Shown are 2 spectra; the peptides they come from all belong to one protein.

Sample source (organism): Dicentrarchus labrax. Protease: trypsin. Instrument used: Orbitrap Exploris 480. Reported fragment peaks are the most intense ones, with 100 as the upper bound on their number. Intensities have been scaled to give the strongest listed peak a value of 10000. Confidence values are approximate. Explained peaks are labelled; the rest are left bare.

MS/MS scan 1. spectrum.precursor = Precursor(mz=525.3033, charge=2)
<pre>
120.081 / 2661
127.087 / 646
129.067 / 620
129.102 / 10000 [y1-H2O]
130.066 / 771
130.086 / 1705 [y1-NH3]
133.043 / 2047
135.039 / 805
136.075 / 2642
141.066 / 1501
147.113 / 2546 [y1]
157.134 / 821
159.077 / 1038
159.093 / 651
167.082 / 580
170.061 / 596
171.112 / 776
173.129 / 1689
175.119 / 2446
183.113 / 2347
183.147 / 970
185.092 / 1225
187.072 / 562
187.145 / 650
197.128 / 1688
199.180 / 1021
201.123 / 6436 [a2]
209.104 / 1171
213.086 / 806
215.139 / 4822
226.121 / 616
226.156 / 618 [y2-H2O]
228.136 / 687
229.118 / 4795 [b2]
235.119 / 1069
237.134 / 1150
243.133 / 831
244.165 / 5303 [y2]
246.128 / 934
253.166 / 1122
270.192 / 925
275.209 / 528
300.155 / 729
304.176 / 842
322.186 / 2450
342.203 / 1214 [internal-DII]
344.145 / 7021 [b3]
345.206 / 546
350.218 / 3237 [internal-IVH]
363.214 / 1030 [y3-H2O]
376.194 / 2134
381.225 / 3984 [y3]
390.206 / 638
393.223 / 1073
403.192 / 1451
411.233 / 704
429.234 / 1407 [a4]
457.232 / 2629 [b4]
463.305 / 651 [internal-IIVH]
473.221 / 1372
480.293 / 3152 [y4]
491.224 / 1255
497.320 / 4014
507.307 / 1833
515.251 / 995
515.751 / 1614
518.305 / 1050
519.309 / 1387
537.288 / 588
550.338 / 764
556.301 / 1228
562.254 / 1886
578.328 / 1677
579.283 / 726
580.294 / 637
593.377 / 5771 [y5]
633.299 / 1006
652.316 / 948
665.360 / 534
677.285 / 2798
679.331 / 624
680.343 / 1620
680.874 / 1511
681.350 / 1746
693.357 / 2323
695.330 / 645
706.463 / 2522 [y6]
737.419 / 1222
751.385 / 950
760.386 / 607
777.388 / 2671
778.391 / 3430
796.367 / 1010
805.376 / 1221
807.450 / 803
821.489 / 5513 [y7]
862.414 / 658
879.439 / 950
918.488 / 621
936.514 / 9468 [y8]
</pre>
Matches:
#1 IDDIIVHPK, probability 0.99

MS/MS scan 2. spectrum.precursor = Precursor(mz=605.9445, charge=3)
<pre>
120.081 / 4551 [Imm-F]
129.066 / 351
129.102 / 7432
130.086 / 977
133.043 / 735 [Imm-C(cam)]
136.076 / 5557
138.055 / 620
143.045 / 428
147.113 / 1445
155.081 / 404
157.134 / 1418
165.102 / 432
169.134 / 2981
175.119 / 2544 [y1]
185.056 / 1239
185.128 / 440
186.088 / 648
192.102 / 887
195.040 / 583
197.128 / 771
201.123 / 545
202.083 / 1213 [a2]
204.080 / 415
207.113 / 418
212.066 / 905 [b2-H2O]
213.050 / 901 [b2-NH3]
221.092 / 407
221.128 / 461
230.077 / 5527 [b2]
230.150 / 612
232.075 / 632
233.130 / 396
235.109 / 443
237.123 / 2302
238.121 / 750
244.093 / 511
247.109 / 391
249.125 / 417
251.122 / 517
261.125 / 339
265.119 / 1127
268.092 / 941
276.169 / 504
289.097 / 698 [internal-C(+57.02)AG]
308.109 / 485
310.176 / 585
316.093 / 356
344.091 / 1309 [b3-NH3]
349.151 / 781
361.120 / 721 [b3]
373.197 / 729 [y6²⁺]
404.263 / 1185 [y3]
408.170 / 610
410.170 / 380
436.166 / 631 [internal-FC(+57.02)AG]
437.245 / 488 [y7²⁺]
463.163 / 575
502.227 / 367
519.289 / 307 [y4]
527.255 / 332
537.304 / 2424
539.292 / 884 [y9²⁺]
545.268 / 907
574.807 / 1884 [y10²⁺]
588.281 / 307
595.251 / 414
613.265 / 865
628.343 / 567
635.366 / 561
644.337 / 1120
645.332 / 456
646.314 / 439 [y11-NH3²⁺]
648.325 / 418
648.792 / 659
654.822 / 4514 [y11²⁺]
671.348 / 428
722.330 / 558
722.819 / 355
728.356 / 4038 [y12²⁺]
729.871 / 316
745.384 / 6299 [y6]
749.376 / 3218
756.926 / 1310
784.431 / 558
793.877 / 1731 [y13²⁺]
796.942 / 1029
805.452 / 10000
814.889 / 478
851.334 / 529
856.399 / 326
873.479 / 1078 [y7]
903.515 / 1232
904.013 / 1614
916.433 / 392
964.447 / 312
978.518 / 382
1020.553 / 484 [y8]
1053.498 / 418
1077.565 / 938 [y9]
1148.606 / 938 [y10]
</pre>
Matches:
#1 DNMFC(+57.02)AGFKPEDTKR, probability 0.99

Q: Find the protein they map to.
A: Prothrombin (f2, A0A8C4GZK5).

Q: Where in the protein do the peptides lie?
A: IDDIIVHPK (438-446), DNMFCAGFKPEDTKR (539-553).

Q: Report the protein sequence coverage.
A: 24/619 residues (4%).